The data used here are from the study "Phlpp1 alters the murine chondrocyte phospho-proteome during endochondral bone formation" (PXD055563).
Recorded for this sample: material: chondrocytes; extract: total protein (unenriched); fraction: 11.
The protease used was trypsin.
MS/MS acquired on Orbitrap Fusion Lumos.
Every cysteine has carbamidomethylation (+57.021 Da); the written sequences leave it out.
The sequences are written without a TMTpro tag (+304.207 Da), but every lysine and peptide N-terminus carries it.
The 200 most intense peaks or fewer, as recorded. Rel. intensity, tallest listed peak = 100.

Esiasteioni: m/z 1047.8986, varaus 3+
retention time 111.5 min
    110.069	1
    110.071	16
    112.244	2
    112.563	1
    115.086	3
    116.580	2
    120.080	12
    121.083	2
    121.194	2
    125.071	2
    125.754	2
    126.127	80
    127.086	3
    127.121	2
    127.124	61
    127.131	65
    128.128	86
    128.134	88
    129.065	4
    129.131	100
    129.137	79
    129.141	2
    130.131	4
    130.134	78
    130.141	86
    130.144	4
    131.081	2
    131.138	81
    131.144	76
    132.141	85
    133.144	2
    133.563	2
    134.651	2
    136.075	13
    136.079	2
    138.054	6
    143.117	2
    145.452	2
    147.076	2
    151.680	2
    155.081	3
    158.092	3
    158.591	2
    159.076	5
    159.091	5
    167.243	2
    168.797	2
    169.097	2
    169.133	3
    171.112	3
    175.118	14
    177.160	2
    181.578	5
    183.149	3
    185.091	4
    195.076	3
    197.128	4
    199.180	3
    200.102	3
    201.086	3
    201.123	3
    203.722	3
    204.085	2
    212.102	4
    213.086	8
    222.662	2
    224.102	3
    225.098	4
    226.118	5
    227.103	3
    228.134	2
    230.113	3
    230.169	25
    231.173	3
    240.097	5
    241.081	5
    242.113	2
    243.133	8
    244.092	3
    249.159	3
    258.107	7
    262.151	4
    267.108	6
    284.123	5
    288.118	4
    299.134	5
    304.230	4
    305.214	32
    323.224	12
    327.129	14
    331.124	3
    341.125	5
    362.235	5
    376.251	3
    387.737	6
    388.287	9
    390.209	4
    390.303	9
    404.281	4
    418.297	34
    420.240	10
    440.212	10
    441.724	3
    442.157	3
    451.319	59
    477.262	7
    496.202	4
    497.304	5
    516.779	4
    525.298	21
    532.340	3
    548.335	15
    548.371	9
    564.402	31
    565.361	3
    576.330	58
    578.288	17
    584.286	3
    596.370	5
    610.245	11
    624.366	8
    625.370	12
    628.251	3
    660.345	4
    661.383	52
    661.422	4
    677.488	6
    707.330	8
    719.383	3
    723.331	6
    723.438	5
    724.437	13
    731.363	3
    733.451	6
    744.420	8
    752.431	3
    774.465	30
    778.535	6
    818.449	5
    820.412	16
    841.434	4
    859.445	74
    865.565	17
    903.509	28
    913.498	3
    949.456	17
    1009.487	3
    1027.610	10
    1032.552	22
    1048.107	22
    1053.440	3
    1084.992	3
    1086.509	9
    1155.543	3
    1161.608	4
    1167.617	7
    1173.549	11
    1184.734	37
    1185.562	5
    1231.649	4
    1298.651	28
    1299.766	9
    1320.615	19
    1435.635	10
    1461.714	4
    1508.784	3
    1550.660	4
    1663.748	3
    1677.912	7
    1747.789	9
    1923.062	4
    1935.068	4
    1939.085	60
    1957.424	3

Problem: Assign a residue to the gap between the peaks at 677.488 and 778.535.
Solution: The residue mass of threonine (T) is 101.048, which matches the gap of 101.047.

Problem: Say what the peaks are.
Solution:
* 451.319 = y(1) +K
* 564.402 = y(2) +L
* 677.488 = y(3) +I
* 778.535 = y(4) +T
* 865.565 = y(5) +S
* 420.240 = b(1) +D
* 477.262 = b(2) +G
* 576.330 = b(3) +V
* 744.420 = b(5) +PA
* 859.445 = b(6) +D
* 1185.562 = b(9) +PDN
* 1298.651 = b(10) +I
* 1461.714 = b(11) +Y
* 841.434 = b(6)-H2O
* 548.335 = a(3)
* 212.102 = internal TGA-H2O
* 230.113 = internal TGA
* 284.123 = internal PAD
* 327.129 = internal PDN
* 331.124 = internal GASD
* 440.212 = internal PDNI
* 442.157 = internal DPDN
* 496.202 = internal PADPD
* 610.245 = internal PADPDN
* 136.075 = immonium Y
* 305.214 = cleaved tag
* 126.127 = tag reporter
* 127.121 = tag reporter
* 127.124 = tag reporter
* 127.131 = tag reporter
* 128.128 = tag reporter
* 128.134 = tag reporter
* 129.131 = tag reporter
* 129.137 = tag reporter
* 129.141 = tag reporter
* 130.131 = tag reporter
* 130.134 = tag reporter
* 130.141 = tag reporter
* 130.144 = tag reporter
* 131.138 = tag reporter
* 131.144 = tag reporter
* 132.141 = tag reporter
* 133.144 = tag reporter

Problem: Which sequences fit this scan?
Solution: DGVPADPDNIYLTTGASDGISTILK - 0.99

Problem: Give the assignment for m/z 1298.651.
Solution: Peak at m/z 1298.651, assigned b(10): the first 10 residues (DGVPADPDNI), charge 1+.

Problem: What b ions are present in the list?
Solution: b1, b2, b3, b5, b6, b9, b10 and b11.

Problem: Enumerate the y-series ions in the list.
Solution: y1, y2, y3, y4 and y5.

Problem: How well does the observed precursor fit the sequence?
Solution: The expected m/z is 1047.8985, making the error 0.0 ppm.